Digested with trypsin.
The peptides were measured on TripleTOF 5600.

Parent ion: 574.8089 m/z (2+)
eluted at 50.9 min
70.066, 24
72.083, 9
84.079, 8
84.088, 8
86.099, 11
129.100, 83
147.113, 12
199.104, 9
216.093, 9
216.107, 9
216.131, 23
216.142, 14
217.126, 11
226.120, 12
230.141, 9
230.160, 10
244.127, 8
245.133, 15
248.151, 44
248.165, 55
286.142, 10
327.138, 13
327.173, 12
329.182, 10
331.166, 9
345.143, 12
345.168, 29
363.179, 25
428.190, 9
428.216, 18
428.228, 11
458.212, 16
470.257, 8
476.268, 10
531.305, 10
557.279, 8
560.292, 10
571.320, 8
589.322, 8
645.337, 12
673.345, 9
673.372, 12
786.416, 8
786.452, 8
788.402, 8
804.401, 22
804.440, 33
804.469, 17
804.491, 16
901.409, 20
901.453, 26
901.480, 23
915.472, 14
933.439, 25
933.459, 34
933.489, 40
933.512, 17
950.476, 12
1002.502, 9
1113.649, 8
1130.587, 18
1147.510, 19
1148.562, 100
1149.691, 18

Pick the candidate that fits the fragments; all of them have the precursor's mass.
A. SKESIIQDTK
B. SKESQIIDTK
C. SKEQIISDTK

B, that is, SKESQIIDTK.

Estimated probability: 0.99
What each peak is:
147.113,y1
248.165,y2
363.179,y3
476.268,y4
804.440,y7
933.489,y8
531.305,y9²⁺
216.131,b2
345.168,b3
673.345,b6
786.452,b7
901.453,b8
1002.502,b9
129.100,y1-H2O
230.141,y2-H2O
571.320,y5-H2O
915.472,y8-H2O
199.104,b2-NH3
327.173,b3-H2O
329.182,internal SQI
345.143,internal ESQ
470.257,internal QIID
84.079,imm(K-NH3)
86.099,imm(L/I)